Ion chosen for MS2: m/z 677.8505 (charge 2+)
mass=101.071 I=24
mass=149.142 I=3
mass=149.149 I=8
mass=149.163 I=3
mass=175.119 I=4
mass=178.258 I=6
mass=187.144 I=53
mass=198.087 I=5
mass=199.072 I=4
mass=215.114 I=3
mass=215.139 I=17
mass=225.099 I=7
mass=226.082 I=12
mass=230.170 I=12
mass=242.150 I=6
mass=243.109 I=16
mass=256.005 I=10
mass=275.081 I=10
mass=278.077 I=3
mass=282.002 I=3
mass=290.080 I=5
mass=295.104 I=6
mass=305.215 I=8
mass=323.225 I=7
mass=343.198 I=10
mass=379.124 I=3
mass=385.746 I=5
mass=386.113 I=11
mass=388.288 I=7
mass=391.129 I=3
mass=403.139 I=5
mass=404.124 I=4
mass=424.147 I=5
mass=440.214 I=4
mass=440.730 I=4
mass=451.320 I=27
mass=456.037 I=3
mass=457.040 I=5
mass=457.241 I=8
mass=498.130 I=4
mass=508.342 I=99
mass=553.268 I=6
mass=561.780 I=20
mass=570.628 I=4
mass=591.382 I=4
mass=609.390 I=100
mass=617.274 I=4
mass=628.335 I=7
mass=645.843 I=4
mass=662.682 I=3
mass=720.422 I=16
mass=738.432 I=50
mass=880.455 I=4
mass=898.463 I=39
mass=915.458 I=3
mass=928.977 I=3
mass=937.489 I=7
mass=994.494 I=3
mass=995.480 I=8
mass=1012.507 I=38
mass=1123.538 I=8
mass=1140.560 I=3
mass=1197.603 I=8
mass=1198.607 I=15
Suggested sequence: TLQNC[Carbamidomethyl]ETGK[TMTpro] [near certain, 99%]
Mods: carbamidomethylation on C5 and a TMTpro tag on K9
Elemental formula: C49[13C]7H96N14[15N]2O20S
Monoisotopic mass: 1353.6883 Da
Precursor mass error: -1.4 ppm
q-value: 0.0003
Protein match: ADP-ribose glycohydrolase MACROD1 (Macrod1, Q922B1)
Protein positions: 199-207
Precursor neutral mass: 1353.686 Da
Fragment annotation:
451.320 → y1
508.342 → y2
609.390 → y3
738.432 → y4
898.463 → y5
1012.507 → y6
1140.560 → y7
215.139 → b2
343.198 → b3
457.241 → b4
617.274 → b5
591.382 → y3-H2O
720.422 → y4-H2O
880.455 → y5-H2O
440.730 → y5-H2O++
994.494 → y6-H2O
995.480 → y6-NH3
1123.538 → y7-NH3
561.780 → y7-H2O++
440.214 → b4-NH3
187.144 → a2
215.114 → int QN-CO
242.150 → int LQ
243.109 → int QN
275.081 → int NC[Carbamidomethyl]
290.080 → int C[Carbamidomethyl]E
386.113 → int NC[Carbamidomethyl]E-H2O
391.129 → int C[Carbamidomethyl]ET
403.139 → int QNC[Carbamidomethyl]
404.124 → int NC[Carbamidomethyl]E
101.071 → imm(Q)
305.215 → cleaved tag

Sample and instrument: Source species: Mus musculus. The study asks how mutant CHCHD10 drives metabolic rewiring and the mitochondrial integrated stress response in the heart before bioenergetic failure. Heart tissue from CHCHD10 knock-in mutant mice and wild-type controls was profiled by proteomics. Experimental condition: material: heart. Proteins were subjected to digestion with trypsin. MS instrument: Orbitrap Fusion Lumos | fragmentation: HCD.